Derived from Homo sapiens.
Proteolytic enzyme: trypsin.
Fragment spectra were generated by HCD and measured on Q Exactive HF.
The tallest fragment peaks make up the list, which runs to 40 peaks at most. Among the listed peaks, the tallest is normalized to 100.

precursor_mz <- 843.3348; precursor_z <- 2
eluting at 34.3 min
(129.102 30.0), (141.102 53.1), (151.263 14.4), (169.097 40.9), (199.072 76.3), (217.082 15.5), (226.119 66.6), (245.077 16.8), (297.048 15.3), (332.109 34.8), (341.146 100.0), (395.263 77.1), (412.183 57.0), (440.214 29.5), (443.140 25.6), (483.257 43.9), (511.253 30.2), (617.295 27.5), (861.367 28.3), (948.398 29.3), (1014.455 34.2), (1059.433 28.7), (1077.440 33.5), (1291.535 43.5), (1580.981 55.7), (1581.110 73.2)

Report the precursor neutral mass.
1684.655 Da [(m/z − 1.00728) × 2].

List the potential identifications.
#1 APQDVEMKDLEDES[+79.9663], confident, 99%

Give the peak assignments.
141.102 = a2 | 169.097 = b2 | 217.082 = y2-H3PO4 | 297.048 = y2-H2O | 332.109 = y3-H3PO4 | 341.146 = internal PQD | 412.183 = b4 | 440.214 = internal PQDV | 483.257 = a5 | 511.253 = b5 | 948.398 = y8-H3PO4 | 1014.455 = b9 | 1077.440 = y9-H3PO4 | 1291.535 = y11-H3PO4